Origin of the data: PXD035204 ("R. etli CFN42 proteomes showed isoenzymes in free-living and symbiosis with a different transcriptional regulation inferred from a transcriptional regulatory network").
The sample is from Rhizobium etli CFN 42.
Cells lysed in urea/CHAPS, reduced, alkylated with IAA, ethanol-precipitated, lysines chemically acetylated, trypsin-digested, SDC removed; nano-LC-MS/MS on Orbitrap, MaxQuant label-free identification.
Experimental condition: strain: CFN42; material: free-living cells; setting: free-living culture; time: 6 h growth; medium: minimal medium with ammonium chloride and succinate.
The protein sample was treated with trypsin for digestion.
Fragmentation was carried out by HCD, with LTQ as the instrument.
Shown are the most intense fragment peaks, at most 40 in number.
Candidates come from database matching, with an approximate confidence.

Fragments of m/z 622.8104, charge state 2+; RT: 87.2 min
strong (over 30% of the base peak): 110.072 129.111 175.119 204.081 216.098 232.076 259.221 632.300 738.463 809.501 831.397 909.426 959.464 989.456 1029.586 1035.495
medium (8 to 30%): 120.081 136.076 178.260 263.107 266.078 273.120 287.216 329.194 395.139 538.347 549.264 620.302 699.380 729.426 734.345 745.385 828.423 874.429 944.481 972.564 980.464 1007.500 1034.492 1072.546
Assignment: AALDEIDAAEAR (good)
Modified residues: none
Chemical formula: C51H85N15O21
Bond coverage: 5 of 11
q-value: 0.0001
Residues the ladder does not order: A1-L3, D7-A11
Peaks accounted for: 175.119 [y1], 632.300 [y6], 745.385 [y7], 874.429 [y8], 989.456 [y9]
Probable second peptide in the scan: SQGYASILLHR (2+), giving 216.098 [b2], 273.120 [b3], 538.347 [y4], 738.463 [y6], 809.501 [y7], 972.564 [y8], 1029.586 [y9]